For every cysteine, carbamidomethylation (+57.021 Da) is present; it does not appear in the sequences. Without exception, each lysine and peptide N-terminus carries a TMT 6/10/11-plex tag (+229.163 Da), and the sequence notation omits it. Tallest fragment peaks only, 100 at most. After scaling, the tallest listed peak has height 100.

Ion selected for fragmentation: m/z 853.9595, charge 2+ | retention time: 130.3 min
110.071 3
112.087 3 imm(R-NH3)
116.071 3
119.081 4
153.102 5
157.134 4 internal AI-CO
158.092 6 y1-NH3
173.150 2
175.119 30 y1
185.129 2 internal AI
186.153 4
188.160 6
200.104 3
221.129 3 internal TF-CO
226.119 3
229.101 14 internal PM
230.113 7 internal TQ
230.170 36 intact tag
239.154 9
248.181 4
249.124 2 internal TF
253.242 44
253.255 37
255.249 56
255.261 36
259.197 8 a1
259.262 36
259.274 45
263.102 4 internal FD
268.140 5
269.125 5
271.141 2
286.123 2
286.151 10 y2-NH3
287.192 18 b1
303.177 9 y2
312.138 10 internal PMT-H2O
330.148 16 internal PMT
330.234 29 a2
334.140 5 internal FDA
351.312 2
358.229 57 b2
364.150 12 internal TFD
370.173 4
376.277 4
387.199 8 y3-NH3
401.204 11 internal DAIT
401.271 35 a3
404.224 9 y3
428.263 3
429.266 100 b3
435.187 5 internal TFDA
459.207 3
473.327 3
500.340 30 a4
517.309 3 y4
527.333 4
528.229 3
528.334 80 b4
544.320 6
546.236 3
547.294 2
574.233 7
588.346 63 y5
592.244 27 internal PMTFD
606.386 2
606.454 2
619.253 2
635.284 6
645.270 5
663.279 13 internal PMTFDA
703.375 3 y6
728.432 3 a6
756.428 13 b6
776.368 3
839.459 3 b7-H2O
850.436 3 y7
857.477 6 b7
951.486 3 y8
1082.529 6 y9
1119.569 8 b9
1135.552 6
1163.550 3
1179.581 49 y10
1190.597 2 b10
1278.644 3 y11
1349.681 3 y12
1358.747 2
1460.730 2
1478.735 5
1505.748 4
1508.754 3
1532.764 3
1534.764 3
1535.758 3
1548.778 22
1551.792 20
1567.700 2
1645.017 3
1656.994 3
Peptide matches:
#1 GAAVPMTFDAITQR, firm
Chemical formula: C72[13C]4H124N19[15N]O22S
Precursor mass error: +1.2 ppm
Intensity explained: 62%
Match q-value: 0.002
Protein: Acyl carrier protein (MGAL_10B071797, A0A8B6CI30)
Protein's organism: Mytilus galloprovincialis
Cleavage: one end was not made by the enzyme
Order not fixed by the main ion series: none

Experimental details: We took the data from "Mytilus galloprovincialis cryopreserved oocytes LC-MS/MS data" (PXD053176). Organism: Mytilus galloprovincialis. Experimental condition: material: oocytes; multiplexed conditions: seawater control, DMSO 1.5 M, ethylene glycol 1.5 M, each cryoprotectant with flash freezing or monitored slow freezing; fraction: 5. The protease here was trypsin. Measurements were performed with LTQ Orbitrap Elite as the instrument.